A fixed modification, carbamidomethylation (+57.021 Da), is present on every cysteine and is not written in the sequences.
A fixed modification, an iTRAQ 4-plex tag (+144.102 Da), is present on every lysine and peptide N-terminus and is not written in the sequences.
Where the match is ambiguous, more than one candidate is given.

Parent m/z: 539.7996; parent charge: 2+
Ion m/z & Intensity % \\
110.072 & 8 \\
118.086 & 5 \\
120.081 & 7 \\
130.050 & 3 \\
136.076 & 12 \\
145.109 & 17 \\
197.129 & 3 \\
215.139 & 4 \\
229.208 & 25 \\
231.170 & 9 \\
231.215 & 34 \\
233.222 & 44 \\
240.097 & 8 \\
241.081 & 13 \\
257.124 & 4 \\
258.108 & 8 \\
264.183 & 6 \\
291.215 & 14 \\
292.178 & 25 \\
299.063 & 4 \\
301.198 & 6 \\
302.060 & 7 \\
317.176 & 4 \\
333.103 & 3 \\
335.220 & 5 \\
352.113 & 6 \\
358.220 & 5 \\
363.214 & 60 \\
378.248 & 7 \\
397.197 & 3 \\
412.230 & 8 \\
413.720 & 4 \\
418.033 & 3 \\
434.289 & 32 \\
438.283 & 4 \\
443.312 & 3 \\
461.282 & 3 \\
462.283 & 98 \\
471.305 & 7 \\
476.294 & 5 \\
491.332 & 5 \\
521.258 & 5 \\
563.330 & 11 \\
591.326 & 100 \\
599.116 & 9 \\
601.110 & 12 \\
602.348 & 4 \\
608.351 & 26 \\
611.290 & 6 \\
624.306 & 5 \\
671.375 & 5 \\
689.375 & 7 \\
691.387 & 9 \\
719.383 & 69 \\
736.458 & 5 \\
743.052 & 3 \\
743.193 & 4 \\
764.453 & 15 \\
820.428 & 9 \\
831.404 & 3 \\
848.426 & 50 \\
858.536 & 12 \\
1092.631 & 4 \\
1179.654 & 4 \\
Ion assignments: 118.086 (y(1) +V), 231.170 (y(2) +L), 292.178 (b(1) +F), 363.214 (b(2) +A), 462.283 (b(3) +V), 591.326 (b(4) +E), 719.383 (b(5) +Q), 848.426 (b(6) +E), 831.404 (b(6)-NH3), 264.183 (a(1)), 335.220 (a(2)), 434.289 (a(3)), 563.330 (a(4)), 691.387 (a(5)), 820.428 (a(6)), 240.097 (internal EQ-H2O), 258.108 (internal EQ), 120.081 (immonium F), 145.109 (whole tag)
Top candidate: FAVEQELV
Estimated confidence: very strong
Elemental formula: C47[13C]3H79N10[15N]O15
Calculated monoisotopic mass: 1077.5828 Da
Bond coverage: 7 of 7
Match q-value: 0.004
Peptide ends: one end was not made by the enzyme

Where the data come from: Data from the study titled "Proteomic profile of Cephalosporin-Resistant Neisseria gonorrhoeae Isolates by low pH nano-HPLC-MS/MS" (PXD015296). Sample: Neisseria gonorrhoeae. Experimental condition: material: cells; medium: GC agar; time: 20 h growth; extract: whole-cell lysate, tryptic peptides; itraq channels: reference strain ATCC 49226 (114) and three cephalosporin-resistant clinical isolates (115, 116, 117). Proteins were proteolysed with trypsin. MS/MS acquired on Q Exactive.